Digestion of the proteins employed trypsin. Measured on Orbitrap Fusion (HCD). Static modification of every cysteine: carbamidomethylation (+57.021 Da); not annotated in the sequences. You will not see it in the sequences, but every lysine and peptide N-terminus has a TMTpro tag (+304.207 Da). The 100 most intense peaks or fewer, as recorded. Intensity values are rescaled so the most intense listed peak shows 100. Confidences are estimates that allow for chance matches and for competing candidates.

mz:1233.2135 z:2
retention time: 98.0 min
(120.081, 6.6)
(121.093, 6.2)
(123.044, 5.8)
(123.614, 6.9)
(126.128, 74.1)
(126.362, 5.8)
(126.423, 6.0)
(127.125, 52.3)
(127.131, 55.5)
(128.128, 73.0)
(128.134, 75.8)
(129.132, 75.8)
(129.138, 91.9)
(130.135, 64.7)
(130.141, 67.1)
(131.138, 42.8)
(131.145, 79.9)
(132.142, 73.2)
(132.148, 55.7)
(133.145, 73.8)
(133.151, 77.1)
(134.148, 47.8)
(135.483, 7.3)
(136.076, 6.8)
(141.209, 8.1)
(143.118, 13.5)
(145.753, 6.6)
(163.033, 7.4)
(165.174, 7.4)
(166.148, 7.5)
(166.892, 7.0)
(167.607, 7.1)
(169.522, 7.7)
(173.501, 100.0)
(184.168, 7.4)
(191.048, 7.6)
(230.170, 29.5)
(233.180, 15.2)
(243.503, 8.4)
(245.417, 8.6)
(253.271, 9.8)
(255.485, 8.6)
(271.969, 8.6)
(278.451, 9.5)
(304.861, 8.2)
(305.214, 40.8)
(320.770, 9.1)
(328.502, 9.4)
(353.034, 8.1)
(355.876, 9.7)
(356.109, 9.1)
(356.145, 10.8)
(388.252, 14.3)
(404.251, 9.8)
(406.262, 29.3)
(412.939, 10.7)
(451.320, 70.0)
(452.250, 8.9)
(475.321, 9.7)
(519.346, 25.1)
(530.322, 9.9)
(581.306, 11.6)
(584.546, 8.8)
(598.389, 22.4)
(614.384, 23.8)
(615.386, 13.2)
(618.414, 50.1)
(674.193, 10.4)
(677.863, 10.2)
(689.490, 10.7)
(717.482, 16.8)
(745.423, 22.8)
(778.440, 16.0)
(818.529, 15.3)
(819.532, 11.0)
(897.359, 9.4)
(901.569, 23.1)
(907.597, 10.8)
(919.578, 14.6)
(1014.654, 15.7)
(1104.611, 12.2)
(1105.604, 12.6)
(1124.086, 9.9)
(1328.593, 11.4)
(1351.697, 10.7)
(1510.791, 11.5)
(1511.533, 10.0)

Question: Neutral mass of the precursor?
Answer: Neutral mass: 2464.412 Da; formula: (m/z − 1.00728) × 2.

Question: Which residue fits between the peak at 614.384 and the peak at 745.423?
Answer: The spacing of 131.039 matches methionine (M), whose residue mass is 131.040.

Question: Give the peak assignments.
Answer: 451.32 [y1 +K], 614.38 [y2 +Y], 745.42 [y3 +M], 1104.61 [y6 +PYV], 406.26 [b1 +T], 519.35 [b2 +I], 618.41 [b3 +V], 717.48 [b4 +V], 818.53 [b5 +T], 919.58 [b6 +T], 901.57 [b6-H2O], 1014.65 [b7-H2O], 689.49 [a4], 136.08 [Y immonium], 305.21 [cleaved tag], 126.13 [reporter], 127.13 [reporter], 127.13 [reporter], 128.13 [reporter], 128.13 [reporter], 129.13 [reporter], 129.14 [reporter], 130.14 [reporter], 130.14 [reporter], 131.14 [reporter], 131.15 [reporter], 132.14 [reporter], 132.15 [reporter], 133.15 [reporter], 133.15 [reporter], 134.15 [reporter], 615.39 [y2+i], 819.53 [b5+i]

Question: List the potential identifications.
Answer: TIVVTTILESPYVMYK - 99%

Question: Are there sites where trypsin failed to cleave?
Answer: No missed sites.

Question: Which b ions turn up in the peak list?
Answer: b1, b2, b3, b4, b5 and b6.